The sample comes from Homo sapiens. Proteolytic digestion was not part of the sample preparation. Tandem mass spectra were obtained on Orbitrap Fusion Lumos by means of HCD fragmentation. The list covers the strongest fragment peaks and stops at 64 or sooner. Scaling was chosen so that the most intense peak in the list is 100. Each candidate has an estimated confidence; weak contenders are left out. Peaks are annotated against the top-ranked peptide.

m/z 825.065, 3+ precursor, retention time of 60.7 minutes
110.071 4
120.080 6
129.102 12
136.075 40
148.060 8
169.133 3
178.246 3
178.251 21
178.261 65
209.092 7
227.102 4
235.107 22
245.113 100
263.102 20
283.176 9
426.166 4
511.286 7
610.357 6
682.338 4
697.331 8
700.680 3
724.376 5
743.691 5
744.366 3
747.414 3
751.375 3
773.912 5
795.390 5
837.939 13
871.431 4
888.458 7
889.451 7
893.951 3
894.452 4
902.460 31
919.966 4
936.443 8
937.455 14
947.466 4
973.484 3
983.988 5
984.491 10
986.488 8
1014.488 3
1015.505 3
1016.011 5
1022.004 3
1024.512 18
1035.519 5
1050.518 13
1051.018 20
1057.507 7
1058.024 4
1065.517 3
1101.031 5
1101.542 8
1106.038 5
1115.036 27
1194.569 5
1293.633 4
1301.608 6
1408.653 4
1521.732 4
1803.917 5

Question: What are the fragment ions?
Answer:
| m/z | ion |
|---|---|
| 245.113 | y2+ |
| 136.075 | immonium Y |
| 1115.036 | b19++ |
| 235.107 | a2+ |
| 263.102 | b2+ |
| 1051.018 | b18++ M+1 |
| 1024.512 | y18++ |
| 1050.518 | b18++ |
| 283.176 | int(PGK) |
| 986.488 | b17++ |
| 148.060 | y1+ |
| 936.443 | b8+ |
| 511.286 | int(PGKID) |
| 610.357 | int(PGKIDV) |
| 1301.608 | y11+ |
| 120.080 | immonium F |
| 1035.519 | b9+ |
| 1016.011 | y18-H2O++ M+1 |
| 1106.038 | y19++ |
| 947.466 | y16++ |
| 426.166 | b3+ |
| 110.071 | immonium H |
| 227.102 | y2-H2O+ |
| 1014.488 | y9+ |
| 1015.505 | y18-H2O++ |

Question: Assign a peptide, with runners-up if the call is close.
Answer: DFYPGKIDVHWTRAGEVQEPE
Confidence: secure, 99%

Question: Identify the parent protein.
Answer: Zinc-alpha-2-glycoprotein (AZGP1, P25311), residues 229 to 249.

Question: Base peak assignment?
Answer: mz=245.113; ion=y2+; description=the last 2 residues (PE), charge 1+

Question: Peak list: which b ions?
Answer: b2, b3, b8, b9, b17, b18 and b19.

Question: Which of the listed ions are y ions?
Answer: y1, y2, y9, y11, y16, y18 and y19.